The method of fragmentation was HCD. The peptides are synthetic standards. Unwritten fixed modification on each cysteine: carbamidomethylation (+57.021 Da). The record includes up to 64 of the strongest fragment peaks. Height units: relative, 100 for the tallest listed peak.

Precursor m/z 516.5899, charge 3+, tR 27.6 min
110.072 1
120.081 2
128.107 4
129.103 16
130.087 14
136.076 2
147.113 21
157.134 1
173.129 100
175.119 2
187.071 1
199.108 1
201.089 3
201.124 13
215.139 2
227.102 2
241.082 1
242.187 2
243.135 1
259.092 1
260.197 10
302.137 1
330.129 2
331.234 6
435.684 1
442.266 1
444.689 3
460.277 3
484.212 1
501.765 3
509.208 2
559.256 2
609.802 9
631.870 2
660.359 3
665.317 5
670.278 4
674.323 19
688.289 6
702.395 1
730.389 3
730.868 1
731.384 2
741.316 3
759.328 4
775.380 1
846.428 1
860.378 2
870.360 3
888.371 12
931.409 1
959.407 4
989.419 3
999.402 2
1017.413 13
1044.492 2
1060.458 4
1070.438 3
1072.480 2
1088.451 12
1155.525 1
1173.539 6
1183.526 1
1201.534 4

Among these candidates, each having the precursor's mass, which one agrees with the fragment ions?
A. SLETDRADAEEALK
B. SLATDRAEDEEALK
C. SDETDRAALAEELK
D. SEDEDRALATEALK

A

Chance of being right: 99%
Fragment ions:
129.103  y1-H2O
130.087  y1-NH3
147.113  y1
173.129  a2
187.071  internal AD
201.124  b2
215.139  internal LE-CO
241.082  internal EE-H2O
242.187  y2-H2O
243.135  internal LE
259.092  internal EE
260.197  y2
330.129  internal AEE
331.234  y3
442.266  y4-H2O
460.277  y4
501.765  y9++
609.802  y11++
660.359  y6
665.317  y12-H2O++
674.323  y12++
730.868  y13++
775.380  y7
846.428  y8